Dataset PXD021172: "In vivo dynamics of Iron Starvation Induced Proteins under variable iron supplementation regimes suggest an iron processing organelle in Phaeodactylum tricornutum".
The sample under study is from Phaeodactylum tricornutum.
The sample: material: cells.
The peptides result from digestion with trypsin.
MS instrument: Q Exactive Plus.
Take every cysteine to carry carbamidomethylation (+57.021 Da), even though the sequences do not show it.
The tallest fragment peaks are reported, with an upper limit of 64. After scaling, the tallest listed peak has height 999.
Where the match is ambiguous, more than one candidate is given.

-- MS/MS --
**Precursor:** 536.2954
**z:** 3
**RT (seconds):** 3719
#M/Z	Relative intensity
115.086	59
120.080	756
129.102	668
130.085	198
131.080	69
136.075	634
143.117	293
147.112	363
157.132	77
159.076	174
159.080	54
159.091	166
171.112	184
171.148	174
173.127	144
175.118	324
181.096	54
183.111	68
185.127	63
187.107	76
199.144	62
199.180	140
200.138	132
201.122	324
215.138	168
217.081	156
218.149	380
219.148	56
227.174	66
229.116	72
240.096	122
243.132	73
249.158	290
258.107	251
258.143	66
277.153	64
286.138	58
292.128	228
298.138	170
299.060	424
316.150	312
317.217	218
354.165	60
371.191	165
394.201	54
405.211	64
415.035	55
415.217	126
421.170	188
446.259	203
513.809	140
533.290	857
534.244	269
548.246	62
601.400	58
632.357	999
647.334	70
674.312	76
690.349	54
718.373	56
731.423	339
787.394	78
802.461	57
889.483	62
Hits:
  IYQELASAVVSEVAK - secure
Modified residues: none
Chemical formula: C72H119N17O24
Calculated monoisotopic mass: 1605.8614 Da
Bond coverage: 12 of 14
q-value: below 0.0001
Protein: Gamma-butyrobetaine hydroxylase-like N-terminal domain-containing protein (PTTT1_LOCUS44109, A0A8J9XB84)
Location: 58-72
Neutral mass: 1605.864 Da
Order not fixed by the main ion series: I1-Y2, E4-L5
Annotated peaks: y1-18 (129.10), y1-17 (130.09), int(AS-28) (131.08), imm Y (136.08), int(AV-28) (143.12), y1 (147.11), int(LA-28) (157.13), int(AS) (159.08), int(AV) (171.11), int(VV-28) (171.15), int(LA) (185.13), int(VS) (187.11), int(VV) (199.14), y2-18 (200.14), y2-17 (201.12), int(EL-28) (215.14), int(SE) (217.08), y2 (218.15), int(EV) (229.12), int(QE-18) (240.10), int(EL) (243.13), a2 (249.16), int(QE) (258.11), y5-18^2+ (258.14), b2 (277.15), int(YQ) (292.13), int(VSE-18) (298.14), int(VSE) (316.15), y3 (317.22), int(QEL) (371.19), b3 (405.21), int(VVSE) (415.22), int(YQE) (421.17), y4 (446.26), y5 (533.29), y6 (632.36), b5 (647.33), b6 (718.37), y7 (731.42), b7-18 (787.39), y8 (802.46)